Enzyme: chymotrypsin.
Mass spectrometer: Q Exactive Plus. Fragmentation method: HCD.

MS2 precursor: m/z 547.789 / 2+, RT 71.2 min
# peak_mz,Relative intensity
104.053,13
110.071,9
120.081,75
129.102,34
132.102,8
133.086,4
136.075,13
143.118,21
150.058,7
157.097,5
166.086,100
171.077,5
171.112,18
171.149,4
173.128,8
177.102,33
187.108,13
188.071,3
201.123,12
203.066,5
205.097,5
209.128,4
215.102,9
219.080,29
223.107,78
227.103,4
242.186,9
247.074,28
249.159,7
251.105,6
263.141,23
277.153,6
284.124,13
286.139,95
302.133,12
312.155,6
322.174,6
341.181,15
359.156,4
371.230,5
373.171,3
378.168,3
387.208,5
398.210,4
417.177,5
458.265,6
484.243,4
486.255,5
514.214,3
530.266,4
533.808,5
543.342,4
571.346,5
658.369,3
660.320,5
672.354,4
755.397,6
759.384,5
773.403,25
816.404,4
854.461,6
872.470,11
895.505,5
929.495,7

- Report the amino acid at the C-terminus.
  F (phenylalanine).

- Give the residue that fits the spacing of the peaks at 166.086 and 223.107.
  A residue mass of 57.021, that of glycine (G), matches the observed gap of 57.021.

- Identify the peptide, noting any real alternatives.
  LKESISDVGF
Confidence in the match: firm, 99%

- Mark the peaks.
  120.08 → immonium F
166.09 → y(1)
205.10 → y(2)-H2O
223.11 → y(2)
242.19 → b(2)
284.12 → internal-SDV-H2O
302.13 → internal-SDV
322.17 → y(3)
359.16 → internal-SDVG
371.23 → b(3)
387.21 → b(7)++
458.27 → b(4)
571.35 → b(5)
658.37 → b(6)
755.40 → b(7)-H2O
773.40 → b(7)
854.46 → b(8)-H2O
872.47 → b(8)
929.50 → b(9)

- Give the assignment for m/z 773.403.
  It is b(7) at m/z 773.403: the first 7 residues (LKESISD), charge 1+.